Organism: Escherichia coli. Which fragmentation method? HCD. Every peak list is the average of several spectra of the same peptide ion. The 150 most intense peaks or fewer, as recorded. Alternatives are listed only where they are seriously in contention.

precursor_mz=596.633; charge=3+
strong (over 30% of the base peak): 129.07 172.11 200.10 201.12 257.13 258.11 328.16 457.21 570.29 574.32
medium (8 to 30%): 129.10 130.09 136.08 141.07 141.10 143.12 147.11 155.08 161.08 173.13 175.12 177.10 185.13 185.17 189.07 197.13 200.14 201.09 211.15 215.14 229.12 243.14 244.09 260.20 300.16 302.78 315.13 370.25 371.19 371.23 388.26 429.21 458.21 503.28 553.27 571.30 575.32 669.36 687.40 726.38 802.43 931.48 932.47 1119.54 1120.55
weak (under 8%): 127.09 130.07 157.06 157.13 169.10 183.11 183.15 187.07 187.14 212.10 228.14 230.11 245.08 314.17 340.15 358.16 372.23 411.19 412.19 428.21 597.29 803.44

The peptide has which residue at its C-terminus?
Lysine (K)

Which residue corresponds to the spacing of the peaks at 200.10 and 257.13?
The difference is 57.03, which corresponds to glycine (G), residue mass 57.02.

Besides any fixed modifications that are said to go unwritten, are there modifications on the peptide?
Modified: yes (carbamidomethylation on the N-terminus).

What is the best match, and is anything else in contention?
{"(+57.02)-AAGAELVGMEDLADQIK": 0.99}

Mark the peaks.
| m/z | ion |
|---|---|
| 147.11 | y(1)+ |
| 260.20 | y(2)+ |
| 388.26 | y(3)+ |
| 503.28 | y(4)+ |
| 574.32 | y(5)+ |
| 687.40 | y(6)+ |
| 802.43 | y(7)+ |
| 931.48 | y(8)+ |
| 1119.54 | y(10)+ |
| 129.07 | b(1)+ |
| 200.10 | b(2)+ |
| 257.13 | b(3)+ |
| 328.16 | b(4)+ |
| 457.21 | b(5)+ |
| 570.29 | b(6)+ |
| 669.36 | b(7)+ |
| 726.38 | b(8)+ |
| 129.10 | y(1)-H2O+ |
| 130.09 | y(1)-NH3+ |
| 370.25 | y(3)-H2O+ |
| 371.23 | y(3)-NH3+ |
| 172.11 | a(2)+ |
| 429.21 | a(5)+ |
| 157.13 | internal LA-CO |
| 161.08 | internal GM-CO |
| 185.13 | internal LA |
| 187.07 | internal AD |
| 189.07 | internal GM |
| 201.09 | internal AE |
| 201.12 | internal DL-CO |
| 215.14 | internal EL-CO |
| 229.12 | internal DL |
| 243.14 | internal EL |
| 244.09 | internal DQ |
| 245.08 | internal ED |
| 258.11 | internal GAE |
| 300.16 | internal DLA |
| 314.17 | internal AEL |
| 315.13 | internal ADQ |
| 340.15 | internal EDL-H2O |
| 358.16 | internal EDL |
| 371.19 | internal GAEL |
| 428.21 | internal LADQ |
| 130.07 | b(1)+ isotope |
| 372.23 | y(3)-NH3+ isotope |
| 458.21 | b(5)+ isotope |
| 571.30 | b(6)+ isotope |
| 575.32 | y(5)+ isotope |
| 803.44 | y(7)+ isotope |
| 932.47 | y(8)+ isotope |
| 1120.55 | y(10)+ isotope |

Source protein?
Large ribosomal subunit protein uL1 (rplA, P0A7L0), residues 89 to 105.